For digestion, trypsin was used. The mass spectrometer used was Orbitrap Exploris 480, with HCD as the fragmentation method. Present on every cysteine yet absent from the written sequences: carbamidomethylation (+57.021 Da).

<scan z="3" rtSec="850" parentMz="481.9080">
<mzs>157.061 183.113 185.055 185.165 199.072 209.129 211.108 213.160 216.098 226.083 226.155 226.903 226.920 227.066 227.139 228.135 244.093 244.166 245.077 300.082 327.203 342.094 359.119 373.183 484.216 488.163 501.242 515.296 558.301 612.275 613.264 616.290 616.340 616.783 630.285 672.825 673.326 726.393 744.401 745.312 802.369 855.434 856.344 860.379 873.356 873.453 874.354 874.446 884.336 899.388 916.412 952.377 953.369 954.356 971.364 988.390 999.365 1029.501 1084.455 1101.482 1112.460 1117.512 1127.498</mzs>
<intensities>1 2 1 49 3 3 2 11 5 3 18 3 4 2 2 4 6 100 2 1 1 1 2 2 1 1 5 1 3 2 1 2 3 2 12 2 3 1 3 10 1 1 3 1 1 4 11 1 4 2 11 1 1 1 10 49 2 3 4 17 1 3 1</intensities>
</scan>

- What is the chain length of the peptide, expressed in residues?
  Number of residues: 12.

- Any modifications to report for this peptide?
  No, there is none to report.

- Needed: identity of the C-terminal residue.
  That is lysine (K).

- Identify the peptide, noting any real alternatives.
  1. VLNEDEQTRDPK	99%

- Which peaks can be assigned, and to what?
  185.165 -> a2; 213.160 -> b2; 216.098 -> int NE-CO; 226.083 -> int NE-H2O; 226.155 -> y2-H2O; 227.066 -> int ED-H2O; 227.139 -> y2-NH3; 228.135 -> int LN; 244.093 -> int NE; 244.166 -> y2; 245.077 -> int ED; 327.203 -> b3; 359.119 -> int NED; 373.183 -> int TRD; 488.163 -> int NEDE; 501.242 -> int QTRD; 515.296 -> y4; 616.340 -> y5; 672.825 -> y11++; 673.326 -> y11++ M+1; 726.393 -> y6-H2O; 744.401 -> y6; 855.434 -> y7-H2O; 1117.512 -> y9

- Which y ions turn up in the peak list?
  y2, y4, y5, y6, y9 and y11.

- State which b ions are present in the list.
  b2 and b3.